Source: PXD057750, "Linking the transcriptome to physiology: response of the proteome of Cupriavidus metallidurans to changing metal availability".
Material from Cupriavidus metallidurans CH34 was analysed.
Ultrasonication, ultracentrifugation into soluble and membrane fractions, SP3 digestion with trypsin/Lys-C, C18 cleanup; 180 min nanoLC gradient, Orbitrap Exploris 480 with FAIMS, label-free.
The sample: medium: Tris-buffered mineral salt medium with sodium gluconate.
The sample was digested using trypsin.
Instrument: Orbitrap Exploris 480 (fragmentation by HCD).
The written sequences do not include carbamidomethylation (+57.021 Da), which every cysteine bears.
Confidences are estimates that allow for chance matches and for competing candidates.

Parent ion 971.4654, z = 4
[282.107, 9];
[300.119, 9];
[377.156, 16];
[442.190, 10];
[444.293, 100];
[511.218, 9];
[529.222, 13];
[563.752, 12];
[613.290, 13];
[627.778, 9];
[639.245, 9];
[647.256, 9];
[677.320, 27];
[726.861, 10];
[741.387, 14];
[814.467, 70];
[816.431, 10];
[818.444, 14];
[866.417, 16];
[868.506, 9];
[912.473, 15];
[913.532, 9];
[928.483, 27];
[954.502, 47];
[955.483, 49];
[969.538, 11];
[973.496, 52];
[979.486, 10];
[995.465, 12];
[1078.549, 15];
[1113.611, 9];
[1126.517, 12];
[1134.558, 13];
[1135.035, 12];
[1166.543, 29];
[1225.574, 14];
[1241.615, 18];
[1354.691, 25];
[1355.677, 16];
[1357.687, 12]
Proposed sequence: [-17.0265]-QHQFDKVEMVQVVPSEQSM[+15.9949]DALEQMTGHAETILK, 0.75 / [-17.0265]-QHQFDKVEMVQVVPSEQSMDALEQM[+15.9949]TGHAETILK, 0.15
Protein match: Serine--tRNA ligase (serS, Q1LQJ5)
Measured neutral mass: 3881.832 Da
Ions assigned under the best match: {"969.538": "y9+", "1357.687": "y12+", "1166.543": "y21++", "377.156": "b3+", "639.245": "b5+", "866.417": "b7+", "995.465": "b8+", "1126.517": "b9+", "563.752": "b9++", "1225.574": "b10+", "613.290": "b10++", "677.320": "b11++", "726.861": "b12++"}